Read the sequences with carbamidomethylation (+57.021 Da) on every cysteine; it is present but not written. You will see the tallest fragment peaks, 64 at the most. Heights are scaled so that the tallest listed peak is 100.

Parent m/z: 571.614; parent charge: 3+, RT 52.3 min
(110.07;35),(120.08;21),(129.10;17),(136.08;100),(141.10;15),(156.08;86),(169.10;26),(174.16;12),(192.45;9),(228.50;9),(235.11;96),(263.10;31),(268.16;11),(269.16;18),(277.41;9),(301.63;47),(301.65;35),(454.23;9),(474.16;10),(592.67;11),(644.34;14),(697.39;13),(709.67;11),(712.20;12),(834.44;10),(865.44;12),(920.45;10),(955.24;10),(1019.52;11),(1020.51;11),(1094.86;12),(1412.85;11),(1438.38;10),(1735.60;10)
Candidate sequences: {"DFYPAVADHLTDVLH": "99%"}
Mods: none
Molecular formula: C79H113N19O24
Bonds covered: 7 of 14
Specificity: one end was not made by the enzyme
Peak assignments: [(156.08, "y1"), (269.16, "y2"), (697.39, "y6"), (834.44, "y7"), (1020.51, "y9"), (644.34, "y12^2"), (263.10, "b2"), (235.11, "a2"), (141.10, "int PA-CO"), (169.10, "int PA"), (268.16, "int PAV"), (454.23, "int PAVAD"), (110.07, "immonium H"), (120.08, "immonium F"), (136.08, "immonium Y")]

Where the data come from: The sample was obtained from Xenopus laevis. Stage NF60 calvaria cleaned with collagenase/trypsin and dried, chondroitinase-treated, then extracted sequentially with 4 M guanidine (E1) and 0.5 M EDTA (E2). SP3 cleanup and trypsin digestion, reversed-phase nanoLC on UltiMate 3000 with Q Exactive HF-X, HCD. Sample details: material: calvaria bone (frontoparietal); time: stage NF60 (metamorphic tadpole). The protease used was trypsin. Fragment spectra were generated by HCD and measured on Q Exactive HF-X.